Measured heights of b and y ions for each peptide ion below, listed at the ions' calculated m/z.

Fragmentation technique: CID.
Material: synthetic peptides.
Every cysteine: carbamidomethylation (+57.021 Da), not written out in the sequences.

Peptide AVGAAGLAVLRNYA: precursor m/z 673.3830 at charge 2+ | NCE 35
228.13	1	b3
253.12	5	y2
299.17	3	b4
367.16	10	y3
370.21	6	b5
427.23	3	b6
490.31	9	b11++
523.26	41	y4
524.30	10	y10++
540.31	19	b7
547.33	45	b12++
559.82	2	y11++
588.33	3	y12++
611.35	22	b8
628.86	100	b13++
636.35	32	y5
637.86	12	y13++
710.42	20	b9
735.41	27	y6
806.45	35	y7
823.50	30	b10
919.54	6	y8
976.56	22	y9
979.60	49	b11
1047.59	9	y10
1093.65	22	b12
1175.65	4	y12

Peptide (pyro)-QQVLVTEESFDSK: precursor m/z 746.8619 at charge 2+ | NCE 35
234.14	2	y2
240.10	3	b2
339.17	17	b3
349.17	5	y3
356.66	1	y6++
452.25	41	b4
471.71	1	y8++
496.24	7	y4
521.24	2	y9++
551.32	53	b5
583.27	12	y5
627.32	15	y11++
652.37	13	b6
691.35	4	y12++
712.31	14	y6
781.41	4	b7
841.36	14	y7
910.45	7	b8
942.41	100	y8
997.48	5	b9
1041.47	23	y9
1144.55	2	b10
1154.56	6	y10
1253.63	2	y11
1259.58	1	b11
1346.61	7	b12

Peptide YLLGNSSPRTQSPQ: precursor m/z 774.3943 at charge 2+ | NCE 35
244.13	36	y2
331.16	20	y3
390.24	1	b3
447.26	1	b4
450.73	2	y8++
459.22	10	y4
545.29	3	b10++
560.27	6	y5
561.30	2	b5
609.32	1	b11++
636.32	2	y12++
648.34	14	b6
692.86	14	y13++
701.36	16	b13++
716.37	7	y6
735.37	30	b7
813.42	100	y7
832.42	1	b8
900.45	51	y8
988.52	9	b9
1089.57	5	b10
1101.53	2	y10
1217.63	26	b11
1271.63	1	y12
1304.66	79	b12

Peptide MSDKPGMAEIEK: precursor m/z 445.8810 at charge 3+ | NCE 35
219.08	2	b2
389.24	1	y3
501.77	4	y9++
518.28	2	y4
559.25	15	b5
589.32	3	y5
602.80	100	y11++
874.43	5	y8

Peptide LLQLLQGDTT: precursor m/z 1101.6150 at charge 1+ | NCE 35
355.23	5	b3
468.32	11	b4
521.22	10	y5
581.40	32	b5
634.30	12	y6
709.46	36	b6
747.39	9	y7
766.48	15	b7
875.45	10	y8
881.51	45	b8
982.56	100	b9

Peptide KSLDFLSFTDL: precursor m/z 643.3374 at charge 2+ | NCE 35
216.13	1	b2
247.13	16	y2
296.16	1	b5++
329.22	15	b3
348.18	18	y3
396.22	4	b7++
444.25	41	b4
469.75	8	b8++
495.24	25	y4
520.28	15	b9++
577.79	77	b10++
582.28	100	y5
591.31	92	b5
695.36	18	y6
704.40	86	b6
791.43	48	b7
842.43	41	y7
938.50	45	b8
957.46	29	y8
1039.55	49	b9
1070.54	3	y9
1154.57	25	b10
1157.57	3	y10

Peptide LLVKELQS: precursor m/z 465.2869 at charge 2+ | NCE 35
227.18	52	b2
227.67	7	b4++
234.11	4	y2
326.24	10	b3
347.19	2	y3
352.20	2	y6++
408.74	6	y7++
412.77	100	b7++
454.34	2	b4
476.24	1	y4
583.38	2	b5
604.33	16	y5
696.47	17	b6
703.40	93	y6
816.48	3	y7
824.52	19	b7

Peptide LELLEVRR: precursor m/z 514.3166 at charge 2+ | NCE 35
175.12	18	y1
243.13	26	b2
331.22	2	y2
336.71	5	y5++
356.22	15	b3
393.25	100	y6++
427.26	1	b7++
430.29	17	y3
457.77	10	y7++
469.30	4	b4
559.33	8	y4
598.34	3	b5
672.42	7	y5
697.41	1	b6
785.50	5	y6
853.51	20	b7

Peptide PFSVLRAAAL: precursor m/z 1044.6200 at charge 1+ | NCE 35
332.16	7	b3
431.23	10	b4
501.31	9	y5
544.31	16	b5
614.40	9	y6
700.41	93	b6
713.47	13	y7
771.45	21	b7
800.50	25	y8
842.49	27	b8
913.53	100	b9
947.57	11	y9

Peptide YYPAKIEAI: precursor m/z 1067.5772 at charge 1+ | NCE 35
327.13	1	b2
424.19	2	b3
495.22	4	b4
573.36	12	y5
623.32	9	b5
644.40	1	y6
736.40	71	b6
741.45	92	y7
865.45	60	b7
904.51	2	y8
936.48	100	b8

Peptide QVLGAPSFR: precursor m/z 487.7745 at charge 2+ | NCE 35
228.13	10	b2
341.22	7	b3
374.21	13	y7++
423.75	7	y8++
469.28	7	b5
506.27	100	y4
577.31	7	y5
634.33	27	y6
747.41	30	y7